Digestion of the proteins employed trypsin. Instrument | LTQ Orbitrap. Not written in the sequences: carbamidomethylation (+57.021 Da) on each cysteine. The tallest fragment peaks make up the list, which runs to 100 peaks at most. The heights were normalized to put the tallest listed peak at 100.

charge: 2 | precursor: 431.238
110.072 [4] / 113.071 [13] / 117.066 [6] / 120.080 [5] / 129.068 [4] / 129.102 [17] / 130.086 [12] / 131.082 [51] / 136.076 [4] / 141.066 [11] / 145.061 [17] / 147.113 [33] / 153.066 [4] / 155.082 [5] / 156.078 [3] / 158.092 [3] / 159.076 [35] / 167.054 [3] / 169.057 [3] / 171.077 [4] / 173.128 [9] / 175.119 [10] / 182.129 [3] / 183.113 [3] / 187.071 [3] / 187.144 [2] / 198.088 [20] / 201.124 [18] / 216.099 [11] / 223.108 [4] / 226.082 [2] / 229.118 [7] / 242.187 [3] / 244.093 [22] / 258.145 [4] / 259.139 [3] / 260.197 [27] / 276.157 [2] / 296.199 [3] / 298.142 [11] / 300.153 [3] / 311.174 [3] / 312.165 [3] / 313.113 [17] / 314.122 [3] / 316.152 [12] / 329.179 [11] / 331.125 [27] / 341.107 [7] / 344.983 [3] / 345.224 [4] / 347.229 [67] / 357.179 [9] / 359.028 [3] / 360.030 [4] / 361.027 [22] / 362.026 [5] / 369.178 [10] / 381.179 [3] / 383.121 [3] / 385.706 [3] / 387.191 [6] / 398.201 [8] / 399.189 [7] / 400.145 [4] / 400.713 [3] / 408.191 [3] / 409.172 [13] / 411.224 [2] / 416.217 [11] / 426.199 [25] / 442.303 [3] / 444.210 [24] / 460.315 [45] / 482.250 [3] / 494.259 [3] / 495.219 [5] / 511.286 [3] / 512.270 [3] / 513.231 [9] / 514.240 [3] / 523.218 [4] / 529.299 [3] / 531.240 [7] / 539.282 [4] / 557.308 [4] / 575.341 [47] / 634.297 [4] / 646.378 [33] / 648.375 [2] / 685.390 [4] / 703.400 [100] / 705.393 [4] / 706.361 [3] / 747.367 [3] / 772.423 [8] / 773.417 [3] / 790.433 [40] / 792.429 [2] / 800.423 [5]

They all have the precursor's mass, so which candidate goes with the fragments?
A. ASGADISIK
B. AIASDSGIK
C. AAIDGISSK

A: ASGADISIK. Match counts for b and y ions: 10 for A, 3 for B and 2 for C.

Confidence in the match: very strong, 99%
Peak annotations: 703.400 (y7), 347.229 (y3), 131.082 (a2), 575.341 (y5), 460.315 (y4), 790.433 (y8), 159.076 (b2), 646.378 (y6), 147.113 (y1), 260.197 (y2), 331.125 (internal SGAD), 244.093 (internal GAD), 198.088 (b3-H2O), 201.124 (internal IS), 145.061 (internal SG), 129.102 (y1-H2O), 316.152 (internal DIS), 130.086 (y1-NH3), 141.066 (b2-H2O), 298.142 (internal DIS-H2O), 216.099 (b3), 357.179 (internal GADI), 173.128 (internal IS-CO), 772.423 (y8-H2O), 229.118 (internal DI), 117.066 (internal SG-CO), 387.191 (internal ADIS), 129.068 (internal GA), 685.390 (y7-H2O), 242.187 (y2-H2O), 183.113 (internal IS-H2O), 442.303 (y4-H2O), 300.153 (internal ADI), 187.071 (internal AD)